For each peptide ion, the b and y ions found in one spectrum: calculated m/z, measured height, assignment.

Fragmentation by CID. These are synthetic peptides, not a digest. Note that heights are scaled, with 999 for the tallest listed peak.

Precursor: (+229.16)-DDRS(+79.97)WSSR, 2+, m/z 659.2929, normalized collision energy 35
262.151 70 y2
268.135 20 y4^2+
345.197 999 b1
349.183 50 y3
392.165 20 b4^2+
429.685 40 y6^2+
460.224 759 b2
485.205 90 b5^2+
487.198 350 y7^2+
528.721 70 b6^2+
535.262 160 y4
572.237 80 b7^2+
616.325 500 b3
702.261 110 y5
858.362 430 y6
969.403 20 b5
973.389 679 y7
1056.435 30 b6
1143.467 60 b7

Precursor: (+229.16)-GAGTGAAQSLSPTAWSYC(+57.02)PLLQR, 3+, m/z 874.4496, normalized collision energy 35
303.178 88 y2
358.229 88 b2
415.250 59 b3
416.262 147 y3
475.250 59 y7^2+
516.298 59 b4
529.346 59 y4
573.319 29 b5
611.805 176 y9^2+
626.398 881 y5
644.357 176 b6
647.324 88 y10^2+
697.848 118 y11^2+
715.394 235 b7
746.374 793 y12^2+
786.429 823 y6
789.890 411 y13^2+
843.452 970 b8
846.432 999 y14^2+
889.948 88 y15^2+
930.484 264 b9
949.492 588 y7
953.978 206 y16^2+
989.496 206 y17^2+
1025.015 118 y18^2+
1036.524 881 y8
1043.568 881 b10
1053.526 59 y19^2+
1130.600 999 b11
1132.560 59 y21^2+
1168.079 29 y22^2+
1222.604 558 y9
1293.641 88 y10
1328.701 88 b13
1394.688 29 y11
1399.738 176 b14
1491.741 235 y12
1578.773 88 y13
1585.817 88 b15

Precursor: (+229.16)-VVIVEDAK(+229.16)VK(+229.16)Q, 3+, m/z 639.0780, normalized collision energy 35
329.239 80 b1
428.307 100 b2
480.834 20 y4^2+
504.334 60 y2
516.352 999 y5^2+
541.391 100 b3
573.866 110 y6^2+
603.403 50 y3
656.916 50 b8^2+
687.922 90 y8^2+
706.450 70 b9^2+
744.464 120 y9^2+
769.502 60 b5
793.998 340 y10^2+
884.529 350 b6
885.079 180 b10^2+
955.566 20 b7
1031.698 10 y5

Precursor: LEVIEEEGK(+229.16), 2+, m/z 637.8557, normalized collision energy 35
243.134 220 b2
342.202 330 b3
376.276 340 y1
410.716 30 y5^2+
433.297 999 y2
455.286 170 b4
467.258 90 y6^2+
516.792 230 y7^2+
562.340 599 y3
581.314 110 y8^2+
584.329 350 b5
691.382 539 y4
713.372 290 b6
820.425 709 y5
842.414 480 b7
899.436 150 b8
933.509 360 y6
1032.578 70 y7